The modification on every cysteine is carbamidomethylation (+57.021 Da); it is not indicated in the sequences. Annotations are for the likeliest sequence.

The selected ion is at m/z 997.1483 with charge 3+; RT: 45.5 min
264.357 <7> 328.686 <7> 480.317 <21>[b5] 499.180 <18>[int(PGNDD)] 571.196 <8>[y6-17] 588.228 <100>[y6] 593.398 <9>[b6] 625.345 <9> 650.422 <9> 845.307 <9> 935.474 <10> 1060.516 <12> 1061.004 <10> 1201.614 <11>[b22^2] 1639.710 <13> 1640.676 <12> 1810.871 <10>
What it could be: {"LGIPVIAVVDTNCDPELVDHIMPGNDDA": 0.60}
Precursor neutral mass: 2988.423 Da

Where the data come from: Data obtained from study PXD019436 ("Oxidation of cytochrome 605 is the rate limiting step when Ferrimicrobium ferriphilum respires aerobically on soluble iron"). The origin of the sample is Ferrimicrobium acidiphilum DSM 19497. Recorded for this sample: strain: DSM 19497; material: cells. The protease used was trypsin. For these measurements the instrument was Orbitrap Fusion and fragmentation was done by HCD.